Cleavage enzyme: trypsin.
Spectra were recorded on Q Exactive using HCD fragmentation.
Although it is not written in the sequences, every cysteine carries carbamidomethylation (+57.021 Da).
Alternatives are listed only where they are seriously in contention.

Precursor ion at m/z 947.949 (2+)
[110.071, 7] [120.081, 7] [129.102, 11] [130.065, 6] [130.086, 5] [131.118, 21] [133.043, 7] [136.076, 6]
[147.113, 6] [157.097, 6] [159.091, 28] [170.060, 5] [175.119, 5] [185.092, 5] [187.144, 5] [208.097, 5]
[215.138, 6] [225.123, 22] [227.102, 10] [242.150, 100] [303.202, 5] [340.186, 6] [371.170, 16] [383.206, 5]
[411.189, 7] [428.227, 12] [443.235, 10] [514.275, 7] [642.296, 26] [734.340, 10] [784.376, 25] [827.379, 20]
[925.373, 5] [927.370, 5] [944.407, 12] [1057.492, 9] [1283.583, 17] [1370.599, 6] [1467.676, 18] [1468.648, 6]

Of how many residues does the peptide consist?
It has 16 residues.

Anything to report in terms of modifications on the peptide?
Nope.

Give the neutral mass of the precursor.
Neutral mass: 1893.883 Da; formula: (m/z − 1.00728) × 2.

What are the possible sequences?
IQWPSPELCPSCHGVK - 0.99

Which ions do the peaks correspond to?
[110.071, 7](imm(H)) [120.081, 7](n/a) [129.102, 11](y1-H2O) [130.065, 6](n/a) [130.086, 5](y1-NH3) [131.118, 21](n/a) [133.043, 7](imm(C(cam))) [136.076, 6](n/a)
[147.113, 6](y1) [157.097, 6](internal GV) [159.091, 28](imm(W)) [170.060, 5](n/a) [175.119, 5](n/a) [185.092, 5](internal PS) [187.144, 5](n/a) [208.097, 5](n/a)
[215.138, 6](n/a) [225.123, 22](b2-NH3) [227.102, 10](internal PE) [242.150, 100](b2) [303.202, 5](y3) [340.186, 6](internal PEL) [371.170, 16](internal WPS) [383.206, 5](n/a)
[411.189, 7](internal PSPE) [428.227, 12](b3) [443.235, 10](n/a) [514.275, 7](n/a) [642.296, 26](y11(2+)) [734.340, 10](y13(2+)) [784.376, 25](y7) [827.379, 20](y14(2+))
[925.373, 5](n/a) [927.370, 5](n/a) [944.407, 12](y8) [1057.492, 9](y9) [1283.583, 17](y11) [1370.599, 6](n/a) [1467.676, 18](y13) [1468.648, 6](n/a)

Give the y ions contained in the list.
y1, y3, y7, y8, y9, y11, y13 and y14.

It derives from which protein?
Sulfhydryl oxidase (LOC106584316, A0A1S3PBL0), residues 507 to 522; number of other genes with the same peptide: 1.

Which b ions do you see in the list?
b2 and b3.

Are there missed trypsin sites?
No missed sites.